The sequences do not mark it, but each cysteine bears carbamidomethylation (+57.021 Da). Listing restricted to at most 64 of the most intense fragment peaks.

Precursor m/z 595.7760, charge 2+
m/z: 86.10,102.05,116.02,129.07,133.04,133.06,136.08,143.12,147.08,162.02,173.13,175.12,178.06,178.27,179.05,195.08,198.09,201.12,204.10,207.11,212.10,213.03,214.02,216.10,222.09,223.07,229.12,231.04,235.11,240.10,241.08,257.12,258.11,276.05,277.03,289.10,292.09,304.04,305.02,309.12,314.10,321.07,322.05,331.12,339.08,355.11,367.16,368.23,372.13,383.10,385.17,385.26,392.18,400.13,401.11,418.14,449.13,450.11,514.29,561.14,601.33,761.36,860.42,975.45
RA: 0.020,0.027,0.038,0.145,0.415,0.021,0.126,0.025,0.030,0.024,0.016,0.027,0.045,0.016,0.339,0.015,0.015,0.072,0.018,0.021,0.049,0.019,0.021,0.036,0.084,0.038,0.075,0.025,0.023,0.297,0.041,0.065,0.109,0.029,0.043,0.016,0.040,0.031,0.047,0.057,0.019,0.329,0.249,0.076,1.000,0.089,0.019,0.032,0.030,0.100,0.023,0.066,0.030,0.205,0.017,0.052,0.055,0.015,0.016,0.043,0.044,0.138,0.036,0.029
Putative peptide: TNDVCSEPLR, high, 90%
Molecular formula: C47H79N15O19S
Monoisotopic mass: 1189.5397 Da
Intensity explained: 19%
Bond coverage: 7 of 9
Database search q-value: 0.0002
Organism: Homo sapiens
Observed mass: 1189.537 Da
Annotation: L/I immonium = 86.10 | E immonium = 102.05 | C(cam) immonium = 133.04 | y1 = 175.12 | b2-18 = 198.09 | b2 = 216.10 | b3-17 = 314.10 | b3 = 331.12 | y3-17 = 368.23 | y3 = 385.26 | y4 = 514.29 | y5 = 601.33 | y6 = 761.36 | y7 = 860.42 | y8 = 975.45

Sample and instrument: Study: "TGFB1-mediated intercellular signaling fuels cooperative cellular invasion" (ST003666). Sample organism: Homo sapiens. Sample conditions: material: conditioned medium; strain: follower subpopulation. Proteolysis: trypsin. Instrument: Thermo Orbitrap Fusion Lumos Tribrid; fragmentation: HCD.